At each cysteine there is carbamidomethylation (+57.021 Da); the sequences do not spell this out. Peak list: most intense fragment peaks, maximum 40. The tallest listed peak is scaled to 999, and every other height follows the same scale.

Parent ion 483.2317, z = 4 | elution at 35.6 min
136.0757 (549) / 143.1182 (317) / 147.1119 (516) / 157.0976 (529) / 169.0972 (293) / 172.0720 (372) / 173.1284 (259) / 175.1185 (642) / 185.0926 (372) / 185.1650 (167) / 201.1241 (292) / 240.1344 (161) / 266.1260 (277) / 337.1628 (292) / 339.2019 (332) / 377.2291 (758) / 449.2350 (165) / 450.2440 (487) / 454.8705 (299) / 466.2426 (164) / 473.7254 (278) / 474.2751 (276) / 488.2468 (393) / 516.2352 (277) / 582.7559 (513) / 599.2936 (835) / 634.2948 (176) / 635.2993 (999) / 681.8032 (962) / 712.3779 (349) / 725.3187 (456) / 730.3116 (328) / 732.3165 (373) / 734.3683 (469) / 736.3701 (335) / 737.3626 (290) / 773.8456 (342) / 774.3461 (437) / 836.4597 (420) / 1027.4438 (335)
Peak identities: y1 = 175.1185, y5 = 732.3165, y8 = 1027.4438, y9(2+) = 582.7559, y11(2+) = 681.8032, y11(3+) = 454.8705, y12(2+) = 725.3187, y13(2+) = 773.8456, y13(3+) = 516.2352, immonium Y = 136.0757, y13(2+) 13C = 774.3461
Candidate peptides:
#1 VNGLPSPTHSAHCSFYR (fairly confident)
Modifications: only the fixed ones
Monoisotopic mass: 1928.8952 Da
Precursor mass error: +1.3 ppm
Intensity explained: 32%
Backbone bonds with an ion: 7 of 16
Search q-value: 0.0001

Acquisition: The study's record names Homo sapiens and Mus musculus. Experimental condition: material: fetal cortex; time: third trimester; extract: postsynaptic density fraction. The sample was digested using trypsin. Measured on Q Exactive (HCD).